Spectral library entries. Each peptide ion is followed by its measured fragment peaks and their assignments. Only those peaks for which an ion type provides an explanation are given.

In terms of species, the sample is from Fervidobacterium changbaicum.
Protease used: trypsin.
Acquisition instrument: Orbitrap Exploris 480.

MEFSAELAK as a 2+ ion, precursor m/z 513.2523
120.081 50 "imm. F", 129.102 31 "y1-H2O", 130.086 16 "y1-NH3"
147.113 23 "y1", 159.077 12 "int(SA)", 200.139 5 "y2-H2O"
201.087 9 "int(AE)", 218.150 23 "y2", 233.096 100 "a2"
243.133 6 "int(EL)", 261.091 55 "b2", 288.117 18 "int(SAE)"
314.172 8 "int(AEL)", 331.234 23 "y3", 401.204 8 "int(SAEL)"
435.187 16 "int(EFSA)", 460.280 13 "y4", 531.318 13 "y5"
618.345 37 "y6", 765.414 74 "y7", 876.450 9 "y8-H2O"
877.438 5 "y8-NH3", 894.457 37 "y8"
Confidence in the match: confident, 99%